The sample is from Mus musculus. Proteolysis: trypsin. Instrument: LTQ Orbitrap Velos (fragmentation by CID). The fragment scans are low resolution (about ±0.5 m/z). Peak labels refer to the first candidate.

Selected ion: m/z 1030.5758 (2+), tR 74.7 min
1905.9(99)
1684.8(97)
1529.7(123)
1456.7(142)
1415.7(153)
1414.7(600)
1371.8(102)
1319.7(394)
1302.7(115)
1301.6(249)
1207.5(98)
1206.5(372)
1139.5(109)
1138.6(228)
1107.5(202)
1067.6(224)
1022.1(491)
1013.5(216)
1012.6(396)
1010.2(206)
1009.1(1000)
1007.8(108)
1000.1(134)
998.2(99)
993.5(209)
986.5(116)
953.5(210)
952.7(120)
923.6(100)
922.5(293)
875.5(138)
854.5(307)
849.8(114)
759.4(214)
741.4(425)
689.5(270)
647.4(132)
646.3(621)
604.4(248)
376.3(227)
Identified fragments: b4 (646.3); y9 (1414.7); y3 (741.4); b10 (1319.7); b9 (1206.5); y4 (854.5); b6 (922.5); y8 (1301.6); y2 (604.4); y7 (1138.6); y1 (376.3); y6 (1067.6); b5 (759.4); y5 (953.5); b7 (993.5); b8 (1107.5); y9 isotope (1415.7); b11 (1456.7); b4 isotope (647.4); y10 (1529.7); y7 isotope (1139.5); b6 isotope (923.6); b9 isotope (1207.5); b12 (1684.8)
Putative peptide: [TMT6plex]-TSLDLYANVIHC[Nethylmaleimide]K[TMT6plex]
Probability correct: 99%
PTMs: a TMT 6/10/11-plex tag on the N-terminus, N-ethylmaleimide on C12 and a TMT 6/10/11-plex tag on K13
Formula: C87[13C]8H152N20[15N]2O26S
Error: +9.3 ppm
Share of listed intensity explained: 62%
Cleavages seen: 10 of 12
From protein: Isocitrate dehydrogenase [NAD] subunit gamma 1, mitochondrial (Idh3g, P70404)
Species: Mus musculus
Neutral mass: 2059.137 Da